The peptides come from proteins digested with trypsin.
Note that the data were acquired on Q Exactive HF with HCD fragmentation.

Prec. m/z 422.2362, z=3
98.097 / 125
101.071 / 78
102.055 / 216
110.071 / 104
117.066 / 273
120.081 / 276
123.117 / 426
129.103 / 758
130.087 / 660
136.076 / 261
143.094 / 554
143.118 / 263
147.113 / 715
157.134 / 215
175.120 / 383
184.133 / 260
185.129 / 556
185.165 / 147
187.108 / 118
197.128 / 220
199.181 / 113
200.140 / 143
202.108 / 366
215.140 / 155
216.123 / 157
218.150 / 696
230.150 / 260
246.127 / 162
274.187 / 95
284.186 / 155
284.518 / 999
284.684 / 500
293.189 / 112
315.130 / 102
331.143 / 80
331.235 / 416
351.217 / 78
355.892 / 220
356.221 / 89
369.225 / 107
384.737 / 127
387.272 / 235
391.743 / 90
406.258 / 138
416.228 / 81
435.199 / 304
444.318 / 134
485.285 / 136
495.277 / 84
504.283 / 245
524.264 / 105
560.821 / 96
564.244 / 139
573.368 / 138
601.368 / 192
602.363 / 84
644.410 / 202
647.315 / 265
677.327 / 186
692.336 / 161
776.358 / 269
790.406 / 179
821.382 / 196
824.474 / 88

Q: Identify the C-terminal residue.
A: Lysine, symbol K.

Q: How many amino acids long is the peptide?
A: The peptide has 10 residues.

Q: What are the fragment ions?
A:
147.113  y1 +K
218.150  y2 +A
331.235  y3 +L
444.318  y4 +L
573.368  y5 +E
504.283  y8(2+) +RYD
560.821  y9(2+) +I
692.336  b5
821.382  b6 +E
129.103  y1-18
130.087  y1-17
200.140  y2-18
495.277  y8-18(2+)
117.066  a1
230.150  a2
416.228  precursor-18(3+)
356.221  internal ELL
435.199  internal RYD
564.244  internal RYDE
102.055  E immonium
136.076  Y immonium

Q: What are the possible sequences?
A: [+57.0215]-SIRYDELLAK (prob. 85%)

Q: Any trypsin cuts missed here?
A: Cleavage did not occur after R3; the total is 1.

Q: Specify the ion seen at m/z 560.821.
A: m/z 560.821: y9(2+), the last 9 residues (IRYDELLAK), charge 2+.